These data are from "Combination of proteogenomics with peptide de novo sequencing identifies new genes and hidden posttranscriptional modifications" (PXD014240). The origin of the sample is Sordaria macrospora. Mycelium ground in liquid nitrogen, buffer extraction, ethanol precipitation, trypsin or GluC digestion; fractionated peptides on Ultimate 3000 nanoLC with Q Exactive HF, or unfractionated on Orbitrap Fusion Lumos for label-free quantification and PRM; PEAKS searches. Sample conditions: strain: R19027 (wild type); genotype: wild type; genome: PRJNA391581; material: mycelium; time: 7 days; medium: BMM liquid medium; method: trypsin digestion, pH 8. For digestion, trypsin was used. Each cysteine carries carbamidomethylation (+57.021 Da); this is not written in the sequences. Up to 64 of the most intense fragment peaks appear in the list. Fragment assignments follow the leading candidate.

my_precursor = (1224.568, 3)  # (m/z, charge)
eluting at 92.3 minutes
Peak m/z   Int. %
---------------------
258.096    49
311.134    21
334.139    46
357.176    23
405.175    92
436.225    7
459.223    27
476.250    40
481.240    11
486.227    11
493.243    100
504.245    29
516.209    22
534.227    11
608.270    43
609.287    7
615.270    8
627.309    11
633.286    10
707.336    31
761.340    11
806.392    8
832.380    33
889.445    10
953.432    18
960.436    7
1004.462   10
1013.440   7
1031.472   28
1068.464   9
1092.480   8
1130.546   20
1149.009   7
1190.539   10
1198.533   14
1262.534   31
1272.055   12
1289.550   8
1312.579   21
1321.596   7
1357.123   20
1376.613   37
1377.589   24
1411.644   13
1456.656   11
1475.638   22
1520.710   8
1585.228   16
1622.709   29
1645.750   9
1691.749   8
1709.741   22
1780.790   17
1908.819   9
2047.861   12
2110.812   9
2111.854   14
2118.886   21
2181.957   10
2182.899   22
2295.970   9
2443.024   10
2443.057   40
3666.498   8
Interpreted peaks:
ion	m/z
b3	334.139
internal VEQ	357.176
b4	405.175
y4	436.225
a5	476.250
b5-H2O	486.227
y5	493.243
b5	504.245
y6	608.270
b6-H2O	615.270
b6	633.286
y7	707.336
b7	761.340
y8	806.392
b8	832.380
y9-CH4SO	889.445
y9	953.432
b9	960.436
y10-CH4SO	1004.462
b10	1031.472
y10	1068.464
b11	1130.546
y12	1262.534
y25-NH3++	1312.579
y13	1376.613
y27-H2O++	1411.644
y14	1475.638
y15	1622.709
y16-CH4SO	1645.750
y16-H2O	1691.749
y16	1709.741
y17	1780.790
y20	2111.854
y21	2182.899
y22	2295.970
y23	2443.057
Sequence: FGEAVEQAQAVVFLASDEASFVNGHDM[Oxidation]VVDGGMTK
ID confidence: secure
Modifications: oxidation on M27; Chemical formula: C159H243N41O55S2; Backbone bonds with an ion: 26 of 34; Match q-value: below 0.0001; Protein: Uncharacterized protein (SMACR_05988, A0A8S8ZXA1); Taxon: Sordaria macrospora